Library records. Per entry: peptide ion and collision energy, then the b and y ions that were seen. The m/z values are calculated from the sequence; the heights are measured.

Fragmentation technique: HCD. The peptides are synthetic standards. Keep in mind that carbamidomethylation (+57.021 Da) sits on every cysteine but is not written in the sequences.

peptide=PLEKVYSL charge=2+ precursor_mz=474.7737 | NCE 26
132.102:230 <y1> / 211.144:380 <b2> /
219.134:290 <y2> / 340.187:60 <b3> /
365.710:60 <b6²⁺> / 382.197:50 <y3> /
409.226:140 <b7²⁺> / 468.282:90 <b4> /
567.350:110 <b5> / 609.361:100 <y5> /
730.413:190 <b6> / 738.403:1000 <y6> /
817.445:190 <b7> / 851.487:550 <y7>

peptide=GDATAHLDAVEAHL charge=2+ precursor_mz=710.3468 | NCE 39
132.102:20 <y1> / 173.056:110 <b2> /
244.093:180 <b3> / 269.161:1000 <y2> /
340.198:240 <y3> / 345.140:100 <b4> /
416.178:60 <b5> / 469.241:120 <y4> /
502.762:60 <y9²⁺> / 553.237:290 <b6> /
568.309:40 <y5> / 639.346:90 <y6> /
666.321:220 <b7> / 754.373:130 <y7> /
781.348:260 <b8> / 852.385:290 <b9> /
867.457:90 <y8> / 951.453:180 <b10> /
1004.516:40 <y9> / 1075.553:20 <y10> /
1080.496:190 <b11> / 1151.533:100 <b12>

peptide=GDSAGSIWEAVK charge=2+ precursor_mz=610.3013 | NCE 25
147.113:140 <y1> / 173.056:90 <b2> /
246.181:50 <y2> / 260.088:160 <b3> /
317.218:80 <y3> / 331.125:70 <b4> /
388.146:40 <b5> / 445.243:10 <y8²⁺> /
446.261:90 <y4> / 475.178:30 <b6> /
480.761:10 <y9²⁺> / 524.277:100 <y10²⁺> /
588.262:40 <b7> / 632.340:330 <y5> /
745.424:210 <y6> / 774.342:10 <b8> /
832.456:230 <y7> / 889.478:1000 <y8> /
960.515:220 <y9> / 974.421:20 <b10> /
1047.547:100 <y10> / 1073.490:40 <b11>

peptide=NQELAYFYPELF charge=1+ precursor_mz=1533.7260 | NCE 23
372.151:10 <b3> / 485.235:50 <b4> /
505.266:200 <y4> / 556.273:100 <b5> /
668.329:300 <y5> / 719.336:180 <b6> /
815.397:140 <y6> / 866.404:400 <b7> /
978.461:140 <y7> / 1029.468:1000 <b8> /
1049.498:50 <y8> / 1126.520:40 <b9> /
1162.582:20 <y9> / 1255.563:60 <b10> /
1291.625:10 <y10> / 1368.647:230 <b11>

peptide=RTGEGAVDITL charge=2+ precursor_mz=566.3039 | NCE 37
132.102:70 <y1> / 233.150:200 <y2> /
286.643:10 <b6²⁺> / 444.220:30 <b4> /
500.757:30 <b10²⁺> / 501.242:40 <b5> /
572.279:180 <b6> / 671.347:90 <b7> /
786.374:1000 <b8> / 899.458:120 <b9> /
1000.506:20 <b10>

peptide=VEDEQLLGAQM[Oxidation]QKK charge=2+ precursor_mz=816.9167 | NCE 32
147.113:70 <y1> / 229.118:180 <b2> /
275.208:70 <y2> / 344.145:230 <b3> /
403.266:60 <y3> / 460.255:30 <y8²⁺> /
473.188:140 <b4> / 550.302:120 <y4> /
580.826:40 <y10²⁺> / 601.246:210 <b5> /
645.348:80 <y11²⁺> / 678.360:100 <y5> /
702.861:150 <y12²⁺> / 714.330:220 <b6> /
749.397:160 <y6> / 767.383:70 <y13²⁺> /
806.419:1000 <y7> / 827.415:60 <b7> /
884.436:20 <b8> / 919.503:710 <y8> /
955.473:20 <b9> / 1032.587:340 <y9> /
1160.646:80 <y10> / 1289.688:30 <y11> /
1404.715:60 <y12>

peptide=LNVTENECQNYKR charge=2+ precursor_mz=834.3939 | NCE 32
175.119:240 <y1> / 228.134:1000 <b2> /
303.214:90 <y2> / 327.203:160 <b3> /
428.250:60 <b4> / 466.277:80 <y3> /
556.251:70 <y8²⁺> / 557.293:20 <b5> /
580.320:80 <y4> / 620.772:40 <y9²⁺> /
671.296:220 <y10²⁺> / 708.379:90 <y5> /
720.830:140 <y11²⁺> / 777.852:90 <y12²⁺> /
800.378:20 <b7> / 868.409:230 <y6> /
997.452:140 <y7> / 1111.495:370 <y8> /
1240.537:260 <y9> / 1341.585:440 <y10> /
1440.654:90 <y11> / 1554.697:20 <y12>

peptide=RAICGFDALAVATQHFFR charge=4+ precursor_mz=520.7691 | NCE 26
175.119:30 <y1> / 279.644:30 <b5²⁺> /
322.187:30 <y2> / 341.230:140 <b3> /
353.179:30 <b6²⁺> / 397.221:40 <y10³⁺> /
410.692:110 <b7²⁺> / 418.214:100 <y6²⁺> /
446.211:120 <b8²⁺> / 453.733:280 <y7²⁺> /
469.256:50 <y3> / 501.260:140 <b4> /
502.753:40 <b9²⁺> / 503.267:430 <y8²⁺> /
538.271:30 <b10²⁺> / 538.785:1000 <y9²⁺> /
558.282:430 <b5> / 595.327:380 <y10²⁺> /
606.315:100 <y4> / 630.846:200 <y11²⁺> /
688.359:300 <y12²⁺> / 705.350:90 <b6> /
734.373:60 <y5> / 761.894:20 <y13²⁺> /
790.404:20 <y14²⁺> / 820.377:280 <b7> /
835.421:110 <y6> / 891.414:340 <b8> /
906.458:170 <y7> / 1004.498:30 <b9> /
1005.526:50 <y8> / 1075.535:20 <b10> /
1076.564:30 <y9>

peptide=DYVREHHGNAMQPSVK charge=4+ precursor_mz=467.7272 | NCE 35
147.113:260 <y1> / 215.637:100 <y4²⁺> /
246.181:120 <y2> / 279.098:20 <b2> /
333.213:130 <y3> / 370.169:20 <b9³⁺> /
430.266:560 <y4> / 469.217:110 <b7²⁺> /
497.728:120 <b8²⁺> / 554.750:880 <b9²⁺> /
558.325:30 <y5> / 590.268:1000 <b10²⁺> /
655.788:120 <b11²⁺> / 663.310:30 <b5> /
719.818:20 <b12²⁺> / 800.369:180 <b6> /
937.427:30 <b7>

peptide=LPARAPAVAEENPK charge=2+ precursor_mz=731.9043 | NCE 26
147.113:53 <y1> / 211.144:11 <b2> /
244.166:1000 <y2> / 358.208:202 <y3> /
424.261:21 <b9²⁺> / 438.282:85 <b4> /
487.251:192 <y4> / 488.782:53 <b10²⁺> /
509.319:43 <b5> / 553.304:85 <b11²⁺> /
610.325:117 <b12²⁺> / 616.294:43 <y5> /
626.836:43 <y12²⁺> / 658.852:32 <b13²⁺> /
675.362:106 <y13²⁺> / 677.409:43 <b7> /
687.331:74 <y6> / 776.478:149 <b8> /
786.399:21 <y7> / 847.515:106 <b9> /
954.489:64 <y9> / 976.557:234 <b10> /
1025.526:64 <y10> / 1105.600:234 <b11> /
1219.643:575 <b12>

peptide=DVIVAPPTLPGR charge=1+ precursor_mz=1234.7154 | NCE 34
175.119:224 <y1> / 215.103:94 <b2> /
328.187:424 <b3> / 329.193:553 <y3> /
427.255:318 <b4> / 442.277:188 <y4> /
498.292:177 <b5> / 595.345:71 <b6> /
640.378:71 <y6> / 737.430:800 <y7> /
793.445:35 <b8> / 808.468:188 <y8> /
906.529:106 <b9> / 907.536:59 <y9> /
1020.620:47 <y10> / 1119.688:1000 <y11>

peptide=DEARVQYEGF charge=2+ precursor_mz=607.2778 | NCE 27
166.086:560 <y1> / 223.108:650 <y2> /
245.077:120 <b2> / 350.175:60 <b6²⁺> /
352.150:60 <y3> / 431.706:70 <b7²⁺> /
472.215:90 <b4> / 496.228:40 <b8²⁺> /
515.214:90 <y4> / 524.738:20 <b9²⁺> /
571.283:100 <b5> / 643.272:10 <y5> /
699.342:630 <b6> / 862.405:470 <b7> /
898.442:50 <y7> / 969.479:110 <y8> /
991.448:1000 <b8> / 1048.469:410 <b9>

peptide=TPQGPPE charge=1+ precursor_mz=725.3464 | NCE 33
245.113:260 <y2> / 327.166:70 <b3> /
342.166:1000 <y3> / 384.188:160 <b4> /
399.187:240 <y4> / 481.241:70 <b5> /
527.246:70 <y5> / 624.299:170 <y6>